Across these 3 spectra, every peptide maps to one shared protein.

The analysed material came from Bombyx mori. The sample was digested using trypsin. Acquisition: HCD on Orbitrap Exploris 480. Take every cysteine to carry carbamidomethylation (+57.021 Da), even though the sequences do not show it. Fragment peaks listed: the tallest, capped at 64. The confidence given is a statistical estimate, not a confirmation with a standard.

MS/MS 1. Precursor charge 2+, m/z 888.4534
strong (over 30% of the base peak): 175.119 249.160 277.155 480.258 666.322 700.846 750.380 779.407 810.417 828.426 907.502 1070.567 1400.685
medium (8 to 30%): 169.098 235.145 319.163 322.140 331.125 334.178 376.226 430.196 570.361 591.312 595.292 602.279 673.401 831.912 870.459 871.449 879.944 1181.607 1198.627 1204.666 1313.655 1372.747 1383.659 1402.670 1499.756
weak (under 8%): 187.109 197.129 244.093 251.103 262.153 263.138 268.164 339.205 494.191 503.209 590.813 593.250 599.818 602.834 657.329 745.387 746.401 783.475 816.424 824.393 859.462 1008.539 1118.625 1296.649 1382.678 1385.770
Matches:
#1 IYVSDQYKLADAFSR (confident, 99%)
Peak assignments: int. VS-H2O at 169.10 | y1 at 175.12 | int. VS at 187.11 | int. YV-CO at 235.15 | int. DQ at 244.09 | a2 at 249.16 | y2 at 262.15 | int. YV at 263.14 | b2 at 277.16 | int. SDQ at 331.13 | b3 at 376.23 | int. VSDQ at 430.20 | y4 at 480.26 | int. SDQY at 494.19 | y10-H2O++ at 590.81 | b10++ at 591.31 | y10++ at 599.82 | y11++ at 657.33 | y6 at 666.32 | y12++ at 700.85 | y13++ at 750.38 | y7 at 779.41 | y14++ at 831.91 | parent-NH3++ at 879.94 | y8 at 907.50 | y9 at 1070.57 | y10 at 1198.63 | b11 at 1296.65 | y11 at 1313.66 | y12-H2O at 1382.68 | y12-NH3 at 1383.66 | y12 at 1400.69 | y13 at 1499.76

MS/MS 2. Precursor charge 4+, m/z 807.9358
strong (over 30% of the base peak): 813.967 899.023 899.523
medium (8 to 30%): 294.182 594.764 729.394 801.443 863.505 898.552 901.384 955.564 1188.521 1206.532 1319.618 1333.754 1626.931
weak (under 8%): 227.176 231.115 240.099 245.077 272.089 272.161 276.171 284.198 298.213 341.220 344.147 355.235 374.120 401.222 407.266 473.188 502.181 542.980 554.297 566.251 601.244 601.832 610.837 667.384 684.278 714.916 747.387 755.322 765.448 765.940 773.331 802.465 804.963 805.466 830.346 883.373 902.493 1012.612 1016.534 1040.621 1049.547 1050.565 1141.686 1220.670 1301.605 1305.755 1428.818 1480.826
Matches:
#1 VDEEGATAGAFTGLIAVPTSSLSRPPPSLLFK (confident, 99%)
Peak assignments: int. LI at 227.18 | int. DE at 245.08 | int. TGL at 272.16 | y2-H2O at 276.17 | int. GLI at 284.20 | y2 at 294.18 | int. LIA at 298.21 | b3 at 344.15 | int. GLIA at 355.24 | int. DEE at 374.12 | y3 at 407.27 | b4 at 473.19 | y15+++ at 542.98 | b6 at 601.24 | b7-H2O at 684.28 | y13++ at 714.92 | b8-H2O at 755.32 | y14++ at 765.45 | b8 at 773.33 | y15-H2O++ at 804.96 | y15-NH3++ at 805.47 | y15++ at 813.97 | b9 at 830.35 | y16++ at 863.51 | b10-H2O at 883.37 | y8 at 898.55 | y17++ at 899.02 | y17++ 13C at 899.52 | b10 at 901.38 | y18++ at 955.56 | y20++ at 1040.62 | y10 at 1141.69 | b13-H2O at 1188.52 | b13 at 1206.53 | b14-H2O at 1301.61 | y26-H2O++ at 1305.76 | b14 at 1319.62 | y13 at 1428.82 | y15 at 1626.93

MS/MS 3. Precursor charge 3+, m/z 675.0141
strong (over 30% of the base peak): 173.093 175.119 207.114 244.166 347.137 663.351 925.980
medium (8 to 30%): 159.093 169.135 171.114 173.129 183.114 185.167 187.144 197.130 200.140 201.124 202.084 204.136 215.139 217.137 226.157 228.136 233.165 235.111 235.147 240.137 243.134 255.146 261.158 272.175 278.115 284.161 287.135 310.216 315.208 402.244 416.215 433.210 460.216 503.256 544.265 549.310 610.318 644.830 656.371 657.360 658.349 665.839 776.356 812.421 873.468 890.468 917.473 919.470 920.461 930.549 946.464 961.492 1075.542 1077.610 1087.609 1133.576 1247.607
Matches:
#1 TANLFRSEVDNINFSAPK (confident, 99%)
Peak assignments: b2 at 173.09 | y2-H2O at 226.16 | y2 at 244.17 | b3 at 287.14 | y3 at 315.21 | y4 at 402.24 | y9++ at 503.26 | y10-NH3++ at 544.27 | y5 at 549.31 | y6 at 663.35 | y14++ at 812.42 | y8-NH3 at 873.47 | y8 at 890.47 | y16-NH3++ at 917.47 | b8 at 919.47 | y16++ at 925.98 | y17++ at 961.49 | b10 at 1133.58 | b11 at 1247.61

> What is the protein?
Antichymotrypsin-1 (Q03383).

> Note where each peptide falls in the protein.
IYVSDQYKLADAFSR (116-130), TANLFRSEVDNINFSAPK (131-148), VDEEGATAGAFTGLIAVPTSSLSRPPPSLLFK (341-372).

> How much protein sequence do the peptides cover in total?
That is 65 of 400 residues, so 16%.